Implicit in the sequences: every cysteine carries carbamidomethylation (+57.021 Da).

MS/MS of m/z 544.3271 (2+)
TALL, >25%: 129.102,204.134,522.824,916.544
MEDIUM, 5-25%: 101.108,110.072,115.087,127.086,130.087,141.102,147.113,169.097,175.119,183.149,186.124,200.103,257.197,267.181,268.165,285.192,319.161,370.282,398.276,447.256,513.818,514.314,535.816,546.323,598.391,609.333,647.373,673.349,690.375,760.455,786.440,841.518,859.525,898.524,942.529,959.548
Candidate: (+43.01)-KGVITVKDGK
Reliability: almost certain
Chemical formula: C47H86N14O15
Precursor mass error: -0.1 ppm
Source protein: 60 kDa heat shock protein, mitochondrial (HSPD1, P10809)
Residues: 196-205
Ions assigned:
129.102	y1-H2O
204.134	y2
916.544	y9
647.373	y6
186.124	y2-H2O
760.455	y7
535.816	precursor-NH3^2+
319.161	y3
147.113	y1
447.256	y4
130.087	y1-NH3
101.108	Imm-K
841.518	y8-H2O
859.525	y8
546.323	y5

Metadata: Taxonomy: Homo sapiens. The sample: material: liver tissue; method: LC-MS/MS, Q Exactive HF. Proteolysis was carried out with trypsin. Fragment ions were generated by HCD.